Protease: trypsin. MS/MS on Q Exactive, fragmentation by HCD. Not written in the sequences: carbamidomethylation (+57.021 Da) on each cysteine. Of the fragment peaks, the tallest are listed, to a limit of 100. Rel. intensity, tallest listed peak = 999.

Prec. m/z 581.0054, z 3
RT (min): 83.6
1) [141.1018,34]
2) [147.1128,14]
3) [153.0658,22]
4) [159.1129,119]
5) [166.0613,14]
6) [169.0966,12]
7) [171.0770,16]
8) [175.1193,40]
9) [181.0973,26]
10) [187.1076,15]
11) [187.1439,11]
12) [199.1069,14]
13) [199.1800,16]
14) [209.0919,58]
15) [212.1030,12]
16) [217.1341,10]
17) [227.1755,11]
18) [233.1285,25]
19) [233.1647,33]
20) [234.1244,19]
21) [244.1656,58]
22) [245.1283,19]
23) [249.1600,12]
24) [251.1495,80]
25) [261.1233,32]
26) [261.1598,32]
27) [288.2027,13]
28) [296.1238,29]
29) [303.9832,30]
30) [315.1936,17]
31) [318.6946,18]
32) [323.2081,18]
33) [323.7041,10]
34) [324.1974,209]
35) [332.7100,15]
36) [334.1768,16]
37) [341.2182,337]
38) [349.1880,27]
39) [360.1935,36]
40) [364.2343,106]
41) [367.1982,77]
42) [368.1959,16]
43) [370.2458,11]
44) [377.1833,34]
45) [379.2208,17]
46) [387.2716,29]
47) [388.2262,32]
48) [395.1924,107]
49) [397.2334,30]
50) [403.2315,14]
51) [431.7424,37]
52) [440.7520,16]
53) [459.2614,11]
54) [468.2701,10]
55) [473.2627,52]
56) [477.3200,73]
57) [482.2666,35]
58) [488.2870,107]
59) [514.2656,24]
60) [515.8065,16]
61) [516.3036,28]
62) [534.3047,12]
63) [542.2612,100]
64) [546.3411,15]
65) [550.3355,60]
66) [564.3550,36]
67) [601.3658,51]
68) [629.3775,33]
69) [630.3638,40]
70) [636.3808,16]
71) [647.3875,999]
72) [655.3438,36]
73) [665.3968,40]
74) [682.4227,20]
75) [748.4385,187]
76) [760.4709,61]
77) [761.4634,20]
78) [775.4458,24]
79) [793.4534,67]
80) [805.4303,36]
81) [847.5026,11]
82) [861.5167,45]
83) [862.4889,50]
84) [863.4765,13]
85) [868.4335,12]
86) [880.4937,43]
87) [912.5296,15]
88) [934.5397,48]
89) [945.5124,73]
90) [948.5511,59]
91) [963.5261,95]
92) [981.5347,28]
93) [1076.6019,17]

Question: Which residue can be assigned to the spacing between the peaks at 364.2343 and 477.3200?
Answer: Between the peaks lies a gap of 113.0857, matching leucine or isoleucine (L/I), for which the residue mass is 113.0841.

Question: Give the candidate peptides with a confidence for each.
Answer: IHLISTQSTIPYVLR [confident, 99%]

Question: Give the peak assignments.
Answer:
y1 +R 175.1193
y2 +L 288.2027
y3 +V 387.2716
y4 +Y 550.3355
y5 +P 647.3875
y5++ 324.1974
y6 +I 760.4709
y7 +T 861.5167
y8 +S 948.5511
y9 +Q 1076.6019
b2 +IH 251.1495
b3 +L 364.2343
b4 +I 477.3200
b5 +S 564.3550
b6 +T 665.3968
b7 +Q 793.4534
b7++ 397.2334
b8 +S 880.4937
b8++ 440.7520
b9 +T 981.5347
y3-NH3 370.2458
y5-NH3 630.3638
b5-H2O 546.3411
b7-H2O 775.4458
b7-H2O++ 388.2262
b8-H2O 862.4889
b8-H2O++ 431.7424
b9-H2O 963.5261
b9-H2O++ 482.2666
LI-CO internal 199.1800
LI internal 227.1755
PY-CO internal 233.1285
PY internal 261.1233
PYV internal 360.1935